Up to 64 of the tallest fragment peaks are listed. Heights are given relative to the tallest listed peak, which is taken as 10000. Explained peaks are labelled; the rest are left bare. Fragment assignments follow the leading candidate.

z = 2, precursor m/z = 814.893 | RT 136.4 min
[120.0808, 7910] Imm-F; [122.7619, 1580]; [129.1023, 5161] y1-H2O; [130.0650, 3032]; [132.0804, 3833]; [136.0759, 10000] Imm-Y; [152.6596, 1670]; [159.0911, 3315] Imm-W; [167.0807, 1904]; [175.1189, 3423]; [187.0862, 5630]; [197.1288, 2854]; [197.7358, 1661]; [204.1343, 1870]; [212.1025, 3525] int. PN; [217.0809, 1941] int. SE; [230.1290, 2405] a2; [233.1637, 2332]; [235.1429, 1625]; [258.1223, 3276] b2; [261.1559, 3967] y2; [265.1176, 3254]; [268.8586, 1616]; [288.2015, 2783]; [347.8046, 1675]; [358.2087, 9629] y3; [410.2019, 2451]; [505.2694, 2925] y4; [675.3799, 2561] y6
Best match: AWSEYM[Oxidation]GLGLFPNK
Confidence: fairly confident
Formula: C76H109N17O21S
Monoisotopic mass: 1627.7705 Da
Matched intensity: 57%
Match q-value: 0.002
Protein's organism: Proteus mirabilis
Measured neutral mass: 1627.771 Da
Order not shown by the fragments: A1-W2, S3-L8, G9-L10, N13-K14

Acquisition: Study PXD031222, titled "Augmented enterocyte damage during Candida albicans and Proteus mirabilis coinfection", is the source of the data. Species listed for the study: Candida albicans and Proteus mirabilis HI4320. Conditions of this sample: strain: HI4320; medium: KBM cell culture medium; treatment: none (unconditioned medium); time: 5 h. Digested with trypsin. Mass spectrometer: Q Exactive HF.